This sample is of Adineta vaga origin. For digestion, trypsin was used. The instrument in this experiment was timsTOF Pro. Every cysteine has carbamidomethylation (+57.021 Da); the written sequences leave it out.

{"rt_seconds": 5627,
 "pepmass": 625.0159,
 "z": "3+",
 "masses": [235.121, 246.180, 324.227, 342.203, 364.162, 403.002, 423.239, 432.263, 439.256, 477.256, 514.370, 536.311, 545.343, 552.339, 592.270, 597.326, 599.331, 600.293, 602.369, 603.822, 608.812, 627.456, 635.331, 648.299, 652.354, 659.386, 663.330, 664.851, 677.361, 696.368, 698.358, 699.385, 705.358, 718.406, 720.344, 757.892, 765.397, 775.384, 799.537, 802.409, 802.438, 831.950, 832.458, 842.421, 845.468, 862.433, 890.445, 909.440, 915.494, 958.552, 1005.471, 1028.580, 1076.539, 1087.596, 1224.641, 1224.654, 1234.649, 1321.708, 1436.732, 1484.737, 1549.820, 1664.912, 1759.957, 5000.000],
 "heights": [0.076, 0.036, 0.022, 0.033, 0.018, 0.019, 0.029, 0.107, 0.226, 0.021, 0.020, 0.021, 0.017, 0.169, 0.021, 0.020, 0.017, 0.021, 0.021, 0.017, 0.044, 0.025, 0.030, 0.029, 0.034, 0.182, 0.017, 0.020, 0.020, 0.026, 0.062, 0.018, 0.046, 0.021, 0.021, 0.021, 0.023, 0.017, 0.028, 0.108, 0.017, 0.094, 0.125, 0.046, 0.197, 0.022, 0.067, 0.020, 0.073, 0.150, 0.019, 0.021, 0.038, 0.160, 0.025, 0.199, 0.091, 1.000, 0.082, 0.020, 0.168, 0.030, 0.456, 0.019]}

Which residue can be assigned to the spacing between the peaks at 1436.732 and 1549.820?
The difference is 113.088, which corresponds to leucine or isoleucine (L/I), residue mass 113.084.

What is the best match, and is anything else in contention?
{"LPIIDPHEIWGGLWVK": "99%"}

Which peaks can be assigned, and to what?
235.121 -> int. PH | 246.180 -> y2 | 324.227 -> b3 | 342.203 -> int. IID | 364.162 -> int. PHE | 423.239 -> y7^2 | 432.263 -> y3 | 439.256 -> int. PIID | 536.311 -> int. PIIDP | 545.343 -> y4 | 552.339 -> b5 | 602.369 -> y5 | 603.822 -> y10-H2O^2 | 652.354 -> y11-H2O^2 | 659.386 -> y6 | 663.330 -> int. PHEIW | 664.851 -> b12^2 | 720.344 -> int. PHEIWG | 831.950 -> y14^2 | 832.458 -> y14^2 iso1 | 845.468 -> y7 | 915.494 -> b8 | 958.552 -> y8 | 1028.580 -> b9 | 1087.596 -> y9 | 1224.654 -> y10 | 1321.708 -> y11 | 1436.732 -> y12 | 1549.820 -> y13 | 1759.957 -> y15

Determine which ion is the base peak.
That peak, m/z 1321.708, is y11: the last 11 residues (PHEIWGGLWVK), charge 1+.

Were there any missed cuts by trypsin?
None were missed.

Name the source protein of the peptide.
Pyruvate dehydrogenase phosphatase regulatory subunit, mitochondrial (XAT740_LOCUS22543, A0A814UVU0, Adineta ricciae), residues 227 to 242 (shared; other genes: 2).